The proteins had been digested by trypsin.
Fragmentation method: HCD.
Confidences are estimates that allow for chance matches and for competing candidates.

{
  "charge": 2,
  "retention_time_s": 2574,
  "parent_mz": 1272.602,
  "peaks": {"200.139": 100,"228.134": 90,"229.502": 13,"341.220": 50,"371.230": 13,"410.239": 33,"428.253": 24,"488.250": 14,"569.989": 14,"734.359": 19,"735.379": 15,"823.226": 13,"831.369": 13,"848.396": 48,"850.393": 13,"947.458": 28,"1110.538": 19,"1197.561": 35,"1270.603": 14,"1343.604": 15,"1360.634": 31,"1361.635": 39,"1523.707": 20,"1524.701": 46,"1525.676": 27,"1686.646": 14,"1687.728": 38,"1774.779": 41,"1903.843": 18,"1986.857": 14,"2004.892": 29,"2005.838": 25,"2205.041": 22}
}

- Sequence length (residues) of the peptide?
  Peptide length = 21 residues.

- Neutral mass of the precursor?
  Neutral mass: 2543.189 Da; formula: (m/z − 1.00728) × 2.

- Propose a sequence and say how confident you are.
  NLISLTESYYYSYVNNDNMLK, very strong, 99%

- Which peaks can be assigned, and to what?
  200.139,a2
228.134,b2
341.220,b3
410.239,b4-18
428.253,b4
488.250,y4-17
734.359,y6
831.369,y7-17
848.396,y7
947.458,y8
1110.538,y9
1197.561,y10
1343.604,y11-17
1360.634,y11
1361.635,y11 isotope
1523.707,y12
1986.857,y16-17

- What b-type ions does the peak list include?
  b2, b3 and b4.